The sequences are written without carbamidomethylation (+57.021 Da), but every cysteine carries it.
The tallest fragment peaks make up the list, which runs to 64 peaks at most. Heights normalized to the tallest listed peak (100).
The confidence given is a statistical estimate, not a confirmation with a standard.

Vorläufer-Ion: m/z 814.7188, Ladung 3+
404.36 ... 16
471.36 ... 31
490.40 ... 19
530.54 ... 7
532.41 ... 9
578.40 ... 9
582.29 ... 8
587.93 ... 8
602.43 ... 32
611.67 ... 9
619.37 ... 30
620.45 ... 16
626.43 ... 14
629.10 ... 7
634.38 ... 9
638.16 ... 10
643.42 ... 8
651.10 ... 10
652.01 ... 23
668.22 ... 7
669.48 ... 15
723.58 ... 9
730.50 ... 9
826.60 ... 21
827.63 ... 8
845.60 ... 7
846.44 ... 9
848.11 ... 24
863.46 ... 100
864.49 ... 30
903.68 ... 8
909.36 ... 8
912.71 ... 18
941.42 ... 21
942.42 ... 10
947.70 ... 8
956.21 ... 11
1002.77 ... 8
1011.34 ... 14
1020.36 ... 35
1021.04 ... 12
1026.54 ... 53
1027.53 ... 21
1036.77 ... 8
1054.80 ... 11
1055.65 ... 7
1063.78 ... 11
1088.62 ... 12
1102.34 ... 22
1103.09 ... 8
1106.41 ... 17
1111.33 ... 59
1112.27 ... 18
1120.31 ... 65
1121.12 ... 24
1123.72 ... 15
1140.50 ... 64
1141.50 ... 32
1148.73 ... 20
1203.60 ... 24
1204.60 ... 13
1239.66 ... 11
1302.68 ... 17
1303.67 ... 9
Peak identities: 404.36 is y4 | 532.41 is y5 +Q | 619.37 is y6 +S | 863.46 is y8 +DE | 1026.54 is y9 +Y | 1140.50 is y10 +N | 1239.66 is y11 +V | 909.36 is y16(2+) | 626.43 is b5 | 826.60 is b7 +AE | 941.42 is b8 +D | 471.36 is b8(2+) | 1088.62 is b9 +F | 1203.60 is b10 +D | 602.43 is b10(2+) | 1302.68 is b11 +V | 652.01 is b11(2+) | 848.11 is b14(2+) +NYD | 912.71 is b15(2+) +E | 956.21 is b16(2+) +S | 1020.36 is b17(2+) +Q | 1063.78 is b18(2+) +S | 1120.31 is b19(2+) +I | 1148.73 is b20(2+) +G | 846.44 is y8-NH3 | 903.68 is b15-H2O(2+) | 1111.33 is b19-H2O(2+) | 827.63 is b7 13C | 864.49 is y8 13C | 942.42 is b8 13C | 1027.53 is y9 13C | 1141.50 is y10 13C | 1204.60 is b10 13C | 1303.67 is b11 13C
Best candidate: LRDQLAEDFDVNYDESQSIGK
Conf.: 99%
Modified residues: none
Molecular formula: C104H160N28O40
Intensity explained: 72%
Backbone bonds with an ion: 15 of 20
Neutral mass: 2441.135 Da

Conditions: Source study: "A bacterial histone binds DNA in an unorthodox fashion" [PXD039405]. Sample conditions: organism: Bdellovibrio bacteriovorus; material: cells; extract: sucrose gradient top fraction (soluble cytosolic proteins); method: LTQ Orbitrap Velos, CID, 120 min stepped gradient. The enzyme used for digestion was trypsin. Precursors were fragmented using CID. Fragment tolerance: 0.5 m/z.